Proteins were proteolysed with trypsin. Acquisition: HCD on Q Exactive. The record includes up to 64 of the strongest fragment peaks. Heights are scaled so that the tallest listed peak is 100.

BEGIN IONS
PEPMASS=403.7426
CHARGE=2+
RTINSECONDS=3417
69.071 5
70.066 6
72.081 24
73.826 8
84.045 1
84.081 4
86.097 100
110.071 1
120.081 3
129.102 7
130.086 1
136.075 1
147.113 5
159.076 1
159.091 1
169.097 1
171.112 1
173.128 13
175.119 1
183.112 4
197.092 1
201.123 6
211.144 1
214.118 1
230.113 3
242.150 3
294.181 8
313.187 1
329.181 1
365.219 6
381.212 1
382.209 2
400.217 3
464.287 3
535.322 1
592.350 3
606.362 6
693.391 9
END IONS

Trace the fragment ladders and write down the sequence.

Precursor neutral mass is 805.471 Da (m/z 403.7426, charge state 2+).

y ladder (C-terminus first), start = water + proton (19.018):
y1 147.113: +128.095 = K
y2 294.181: +147.068 = F
y3 365.219: +71.038 = A
y4 464.287: +99.068 = V
y5 535.322: +71.035 = A
y6 606.362: +71.040 = A
y7 693.391: +87.029 = S
The whole peptide (MH+) lies 113.09 above the last y ion, matching L/I

The assignment is ISAAVAFK, and calculation gives its mass as 805.470 Da. These steps cannot tell L from I.

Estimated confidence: 99%
Explained peaks: Imm-V at 72.081 | Imm-K-NH3 at 84.081 | Imm-L/I at 86.097 | Imm-F at 120.081 | y1-H2O at 129.102 | y1-NH3 at 130.086 | y1 at 147.113 | SA internal at 159.076 | AV internal at 171.112 | a2 at 173.128 | b2-H2O at 183.112 | b2 at 201.123 | SAA internal at 230.113 | AAV internal at 242.150 | y2 at 294.181 | AAVA internal at 313.187 | SAAV internal at 329.181 | y3 at 365.219 | y4 at 464.287 | y5 at 535.322 | y6 at 606.362 | y7 at 693.391